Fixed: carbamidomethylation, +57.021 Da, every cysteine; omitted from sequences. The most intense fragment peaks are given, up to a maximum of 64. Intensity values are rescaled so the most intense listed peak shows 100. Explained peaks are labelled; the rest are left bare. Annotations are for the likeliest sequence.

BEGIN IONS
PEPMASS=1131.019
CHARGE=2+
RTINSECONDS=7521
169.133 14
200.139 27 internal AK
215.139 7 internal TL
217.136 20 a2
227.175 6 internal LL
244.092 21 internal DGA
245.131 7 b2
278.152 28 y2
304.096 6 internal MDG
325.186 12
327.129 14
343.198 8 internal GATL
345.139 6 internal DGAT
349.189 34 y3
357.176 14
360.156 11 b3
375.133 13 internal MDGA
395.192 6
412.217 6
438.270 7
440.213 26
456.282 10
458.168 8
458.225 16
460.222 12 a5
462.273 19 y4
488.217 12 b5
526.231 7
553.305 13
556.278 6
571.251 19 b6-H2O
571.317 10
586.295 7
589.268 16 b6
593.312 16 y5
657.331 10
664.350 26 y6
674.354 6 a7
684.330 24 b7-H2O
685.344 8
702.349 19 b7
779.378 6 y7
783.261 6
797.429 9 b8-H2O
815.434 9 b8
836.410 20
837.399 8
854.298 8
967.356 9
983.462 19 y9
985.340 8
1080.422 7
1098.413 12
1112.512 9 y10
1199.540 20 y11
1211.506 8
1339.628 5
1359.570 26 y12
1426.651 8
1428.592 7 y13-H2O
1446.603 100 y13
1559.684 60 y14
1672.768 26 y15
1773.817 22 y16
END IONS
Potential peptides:
1) LMDGATLLSCSEFGDAMIAKM (prob. 99%)
Intensity explained: 70%
Bonds covered: 16 of 20
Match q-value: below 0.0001
Protein: Isocitrate dehydrogenase [NADP] (icd, Q02NB5)

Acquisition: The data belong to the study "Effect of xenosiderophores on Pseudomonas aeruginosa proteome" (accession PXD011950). Species: Pseudomonas aeruginosa PAO1. Sample details: strain: PAO1; material: cell lysate; medium: iron-starvation medium. enzyme=trypsin. MS used: Q Exactive.